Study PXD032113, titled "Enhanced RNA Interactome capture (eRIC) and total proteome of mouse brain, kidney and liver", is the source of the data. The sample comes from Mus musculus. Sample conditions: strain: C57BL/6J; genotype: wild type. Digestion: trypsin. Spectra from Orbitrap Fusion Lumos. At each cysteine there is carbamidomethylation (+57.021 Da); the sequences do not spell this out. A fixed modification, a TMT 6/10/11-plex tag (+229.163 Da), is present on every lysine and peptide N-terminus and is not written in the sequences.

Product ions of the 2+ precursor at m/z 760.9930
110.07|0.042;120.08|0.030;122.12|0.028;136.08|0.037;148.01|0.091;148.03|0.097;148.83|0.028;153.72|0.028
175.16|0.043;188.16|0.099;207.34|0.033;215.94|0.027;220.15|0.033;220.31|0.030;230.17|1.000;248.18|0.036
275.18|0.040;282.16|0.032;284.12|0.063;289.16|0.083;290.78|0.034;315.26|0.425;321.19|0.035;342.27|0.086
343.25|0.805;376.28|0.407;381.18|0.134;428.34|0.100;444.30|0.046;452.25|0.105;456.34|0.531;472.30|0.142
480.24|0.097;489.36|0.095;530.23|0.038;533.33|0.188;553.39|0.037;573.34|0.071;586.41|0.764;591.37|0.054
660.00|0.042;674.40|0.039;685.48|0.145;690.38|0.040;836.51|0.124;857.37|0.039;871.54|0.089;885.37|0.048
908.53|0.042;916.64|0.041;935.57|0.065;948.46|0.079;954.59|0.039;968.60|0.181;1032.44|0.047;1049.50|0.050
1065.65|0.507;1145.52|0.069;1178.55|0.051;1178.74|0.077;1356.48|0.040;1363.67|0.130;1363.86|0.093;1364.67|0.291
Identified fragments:
whole tag 230.17
b1 343.25
y3 586.41
b2 456.34
y8 1065.65
a1 315.26
y1 376.28
y8++ 533.33
y7 968.60
y4 685.48
internal-PPGE 381.18
b6 836.51
a2 428.34
internal-PPGEV 480.24
y2 489.36
y6 871.54
y9 1178.74
b7 935.57
internal-PGE 284.12
b3 553.39
Candidate sequences:
#1 ILPPGEVPLK (99%)
PTMs: only the fixed ones
Formula: C67[13C]8H127N13[15N]2O17
Matched intensity: 69%
Protein match: von Willebrand factor A domain-containing protein 8 (Vwa8, Q8CC88)
Measured neutral mass: 1519.971 Da